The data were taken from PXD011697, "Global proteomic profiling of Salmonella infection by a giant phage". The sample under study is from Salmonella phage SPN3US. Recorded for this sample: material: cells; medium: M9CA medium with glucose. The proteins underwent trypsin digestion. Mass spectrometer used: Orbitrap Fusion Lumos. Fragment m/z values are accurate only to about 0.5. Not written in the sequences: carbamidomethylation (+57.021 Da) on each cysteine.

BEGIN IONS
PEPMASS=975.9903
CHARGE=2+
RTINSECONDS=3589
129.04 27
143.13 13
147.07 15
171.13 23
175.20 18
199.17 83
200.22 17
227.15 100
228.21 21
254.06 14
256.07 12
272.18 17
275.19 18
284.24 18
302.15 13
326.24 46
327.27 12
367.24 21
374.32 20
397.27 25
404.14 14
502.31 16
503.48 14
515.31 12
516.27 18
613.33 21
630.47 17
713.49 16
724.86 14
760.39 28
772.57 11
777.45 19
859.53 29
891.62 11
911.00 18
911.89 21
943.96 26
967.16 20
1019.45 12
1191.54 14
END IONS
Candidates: {"RVPYMLVCGDKEVEAGK": "firm, 99%"}
Mods: only the fixed ones | Formula: C84H139N23O26S2 | Monoisotopic mass: 1949.9703 Da | Explained intensity: 25% | Bond coverage: 8 of 16 | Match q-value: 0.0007 | Precursor neutral mass: 1949.966 Da | Order not shown by the fragments: R1-V2, P3-Y4, M5-V7, G9-E12, A15-G16
Peak identities: y_1 +K = 147.07, y_3 +AG = 275.19, y_4 +E = 404.14, b_2 +RV = 256.07, b_4 +PY = 516.27, b_7 +MLV = 859.53, b_8 +C = 1019.45, b_12^2+ = 724.86, y_1-H2O or a_1 = 129.04, y_7 or b_6 = 760.39, y_11 or b_10 = 1191.54, prec-H2O^2+ = 967.16